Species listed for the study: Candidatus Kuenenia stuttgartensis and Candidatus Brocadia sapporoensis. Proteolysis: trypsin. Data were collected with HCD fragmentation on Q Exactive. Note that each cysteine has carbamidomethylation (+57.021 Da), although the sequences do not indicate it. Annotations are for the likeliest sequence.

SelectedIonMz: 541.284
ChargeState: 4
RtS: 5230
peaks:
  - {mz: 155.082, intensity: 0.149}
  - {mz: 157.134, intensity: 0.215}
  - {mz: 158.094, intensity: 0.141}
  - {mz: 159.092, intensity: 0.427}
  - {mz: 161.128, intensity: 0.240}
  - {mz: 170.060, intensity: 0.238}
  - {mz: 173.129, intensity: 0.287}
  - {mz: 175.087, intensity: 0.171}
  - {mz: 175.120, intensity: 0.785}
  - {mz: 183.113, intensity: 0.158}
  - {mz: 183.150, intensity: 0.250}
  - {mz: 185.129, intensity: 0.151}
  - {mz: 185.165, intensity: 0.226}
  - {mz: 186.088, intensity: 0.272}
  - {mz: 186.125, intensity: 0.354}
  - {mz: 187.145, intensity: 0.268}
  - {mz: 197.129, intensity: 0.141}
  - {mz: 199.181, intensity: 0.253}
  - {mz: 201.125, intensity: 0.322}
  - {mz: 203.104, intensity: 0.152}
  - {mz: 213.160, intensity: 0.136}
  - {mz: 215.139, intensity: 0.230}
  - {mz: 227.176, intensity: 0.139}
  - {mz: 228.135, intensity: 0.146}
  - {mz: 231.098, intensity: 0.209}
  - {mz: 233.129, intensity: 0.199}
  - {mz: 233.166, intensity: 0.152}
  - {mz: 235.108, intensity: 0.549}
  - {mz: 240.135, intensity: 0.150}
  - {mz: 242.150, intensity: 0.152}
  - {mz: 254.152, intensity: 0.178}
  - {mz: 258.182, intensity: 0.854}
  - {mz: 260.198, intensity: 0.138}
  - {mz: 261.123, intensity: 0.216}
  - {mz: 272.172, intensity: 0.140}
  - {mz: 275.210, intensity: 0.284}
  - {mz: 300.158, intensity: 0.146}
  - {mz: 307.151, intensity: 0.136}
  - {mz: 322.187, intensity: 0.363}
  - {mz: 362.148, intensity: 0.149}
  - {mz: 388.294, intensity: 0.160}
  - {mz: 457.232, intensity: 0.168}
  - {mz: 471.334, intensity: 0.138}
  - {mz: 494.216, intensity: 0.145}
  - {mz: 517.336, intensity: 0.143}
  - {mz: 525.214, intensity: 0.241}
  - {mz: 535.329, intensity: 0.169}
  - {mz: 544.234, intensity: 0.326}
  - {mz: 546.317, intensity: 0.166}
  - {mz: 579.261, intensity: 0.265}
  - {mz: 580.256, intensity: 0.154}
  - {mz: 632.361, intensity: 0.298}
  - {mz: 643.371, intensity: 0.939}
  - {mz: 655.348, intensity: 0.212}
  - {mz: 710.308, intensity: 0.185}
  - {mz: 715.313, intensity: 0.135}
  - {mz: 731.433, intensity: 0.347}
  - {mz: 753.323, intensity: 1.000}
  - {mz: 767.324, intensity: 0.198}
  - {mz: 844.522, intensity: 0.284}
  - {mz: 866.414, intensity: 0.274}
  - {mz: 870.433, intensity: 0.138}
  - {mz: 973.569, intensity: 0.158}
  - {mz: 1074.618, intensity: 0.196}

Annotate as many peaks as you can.
275.21 [y2 +KK]; 388.29 [y3 +I]; 517.34 [y4 +E]; 632.36 [y5 +D]; 731.43 [y6 +V]; 844.52 [y7 +I]; 973.57 [y8 +E]; 1074.62 [y9 +T]; 544.23 [b5]; 258.18 [y2-NH3]

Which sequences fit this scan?
#1 MGHAFPYANVTEIVDEIKK [high]